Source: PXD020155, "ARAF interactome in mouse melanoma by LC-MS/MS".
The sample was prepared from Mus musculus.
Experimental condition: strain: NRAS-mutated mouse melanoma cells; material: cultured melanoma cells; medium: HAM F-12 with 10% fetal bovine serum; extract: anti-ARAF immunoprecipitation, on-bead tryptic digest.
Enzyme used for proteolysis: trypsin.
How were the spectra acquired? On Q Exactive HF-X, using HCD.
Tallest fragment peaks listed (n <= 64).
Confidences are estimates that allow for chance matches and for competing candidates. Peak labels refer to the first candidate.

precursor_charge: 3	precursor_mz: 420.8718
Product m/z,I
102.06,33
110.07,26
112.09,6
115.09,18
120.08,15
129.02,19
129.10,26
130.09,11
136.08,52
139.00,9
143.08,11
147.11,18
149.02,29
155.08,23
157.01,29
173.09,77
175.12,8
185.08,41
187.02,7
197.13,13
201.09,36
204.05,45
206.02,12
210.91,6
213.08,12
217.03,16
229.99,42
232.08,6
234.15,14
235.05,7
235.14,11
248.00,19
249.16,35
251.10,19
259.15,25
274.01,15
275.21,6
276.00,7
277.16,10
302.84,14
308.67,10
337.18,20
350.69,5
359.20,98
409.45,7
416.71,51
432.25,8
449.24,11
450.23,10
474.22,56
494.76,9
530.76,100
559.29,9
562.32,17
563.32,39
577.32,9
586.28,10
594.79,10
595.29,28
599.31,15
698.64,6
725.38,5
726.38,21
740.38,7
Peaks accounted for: y1 (175.12); y5++ (308.67); y6++ (359.20); y7++ (416.71); y8++ (474.22); y9++ (530.76); y10++ (595.29); b2 (201.09); y5-NH3 (599.31); y10-H2O++ (586.28); a2 (173.09); Imm-E (102.06); Imm-R-NH3 (112.09)
Leading candidate: AELDDTPMRGR
Reliability: confident, 99%
Chemical formula: C50H85N17O19S
Calculated mass: 1259.5928 Da
Precursor mass error: +0.6 ppm
Intensity explained: 38%
Backbone bonds with an ion: 7 of 10
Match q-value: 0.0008
Source protein: Splicing factor, proline- and glutamine-rich (Sfpq, Q8VIJ6)
Taxon: Mus musculus